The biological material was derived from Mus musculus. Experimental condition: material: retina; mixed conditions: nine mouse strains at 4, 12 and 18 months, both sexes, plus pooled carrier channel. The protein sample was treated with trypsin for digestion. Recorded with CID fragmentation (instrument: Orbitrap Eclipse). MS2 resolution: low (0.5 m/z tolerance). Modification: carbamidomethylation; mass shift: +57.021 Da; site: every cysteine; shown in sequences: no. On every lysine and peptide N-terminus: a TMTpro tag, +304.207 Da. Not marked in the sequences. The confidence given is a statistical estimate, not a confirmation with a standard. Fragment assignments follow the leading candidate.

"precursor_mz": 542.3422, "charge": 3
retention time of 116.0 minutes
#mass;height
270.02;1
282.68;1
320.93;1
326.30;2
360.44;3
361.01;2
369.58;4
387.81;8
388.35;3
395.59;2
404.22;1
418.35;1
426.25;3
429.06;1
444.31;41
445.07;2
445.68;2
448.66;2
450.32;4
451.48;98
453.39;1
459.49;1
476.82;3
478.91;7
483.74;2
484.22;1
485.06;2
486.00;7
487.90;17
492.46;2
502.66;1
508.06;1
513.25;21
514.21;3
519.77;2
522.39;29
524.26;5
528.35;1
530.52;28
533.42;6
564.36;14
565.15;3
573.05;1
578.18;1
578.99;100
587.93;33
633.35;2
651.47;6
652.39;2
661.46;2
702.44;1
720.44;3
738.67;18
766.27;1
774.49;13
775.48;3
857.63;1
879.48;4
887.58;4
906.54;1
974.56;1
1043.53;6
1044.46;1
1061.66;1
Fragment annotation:
- 451.48: y1 +K
- 564.36: y2 +L
- 651.47: y3 +S
- 738.67: y4 +S
- 426.25: y5^2 +I
- 774.49: b4
- 387.81: b4^2
- 887.58: b5 +I
- 444.31: b5^2
- 487.90: b6^2 +S
- 587.93: b8^2 +SL
- 720.44: y4-H2O
- 478.91: b6-H2O^2
- 522.39: b7-H2O^2
- 578.99: b8-H2O^2
- 652.39: y3 M+1
- 775.48: b4 M+1
Call: LENIISSLK
Conf.: confident, 99%
Not ruled out: nothing close
Mods: only the fixed ones; Chemical formula: C61[13C]14H131N13[15N]4O21; Calculated mass: 1624.0057 Da; Matched intensity: 73%; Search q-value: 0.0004; Protein: Intermembrane lipid transfer protein VPS13A (Vps13a, Q5H8C4); Taxon: Mus musculus; Residues the ladder does not order: L1-I4